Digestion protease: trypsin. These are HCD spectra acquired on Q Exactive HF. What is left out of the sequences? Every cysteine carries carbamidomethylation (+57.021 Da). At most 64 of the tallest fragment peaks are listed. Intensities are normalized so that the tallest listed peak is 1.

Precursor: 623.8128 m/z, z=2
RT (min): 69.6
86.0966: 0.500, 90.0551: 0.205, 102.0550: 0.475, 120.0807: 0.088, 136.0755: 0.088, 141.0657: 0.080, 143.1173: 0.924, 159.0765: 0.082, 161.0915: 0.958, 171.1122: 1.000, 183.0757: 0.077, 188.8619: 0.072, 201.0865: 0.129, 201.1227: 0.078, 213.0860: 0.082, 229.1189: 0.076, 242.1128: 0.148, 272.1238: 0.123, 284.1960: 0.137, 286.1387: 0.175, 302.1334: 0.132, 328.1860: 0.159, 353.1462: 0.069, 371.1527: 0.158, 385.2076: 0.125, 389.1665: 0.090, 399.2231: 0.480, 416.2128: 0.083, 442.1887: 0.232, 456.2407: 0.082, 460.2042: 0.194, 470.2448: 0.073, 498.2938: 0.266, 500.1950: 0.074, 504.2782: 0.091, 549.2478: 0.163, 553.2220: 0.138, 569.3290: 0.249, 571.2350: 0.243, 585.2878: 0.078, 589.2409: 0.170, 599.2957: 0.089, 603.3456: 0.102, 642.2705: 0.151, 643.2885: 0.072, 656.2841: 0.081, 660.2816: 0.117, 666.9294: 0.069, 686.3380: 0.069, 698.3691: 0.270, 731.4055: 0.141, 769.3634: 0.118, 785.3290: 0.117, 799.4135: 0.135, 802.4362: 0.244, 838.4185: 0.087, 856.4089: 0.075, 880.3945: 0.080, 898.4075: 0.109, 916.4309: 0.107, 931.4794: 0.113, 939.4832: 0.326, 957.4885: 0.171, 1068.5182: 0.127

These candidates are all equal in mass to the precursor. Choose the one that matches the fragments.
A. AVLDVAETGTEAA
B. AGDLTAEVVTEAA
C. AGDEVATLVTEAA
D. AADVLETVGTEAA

Answer: A
Matched b and y ions by option: 11 for A, 3 for B, 4 for C and 5 for D.

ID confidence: 99%
Annotation:
ion	m/z
immonium L/I	86.0966
y1	90.0551
immonium E	102.0550
internal TG-H2O	141.0657
a2	143.1173
internal TG	159.0765
y2	161.0915
b2	171.1122
internal AE-H2O	183.0757
internal AE	201.0865
internal LD-CO	201.1227
internal LD	229.1189
y3-H2O	272.1238
b3	284.1960
internal DVA	286.1387
internal AET	302.1334
internal VLD	328.1860
internal ETGT	389.1665
b4	399.2231
b5	498.2938
y6	549.2478
b6	569.3290
y7-H2O	660.2816
b7	698.3691
b8	799.4135
b9-H2O	838.4185
b10-H2O	939.4832
b10	957.4885
b11-H2O	1068.5182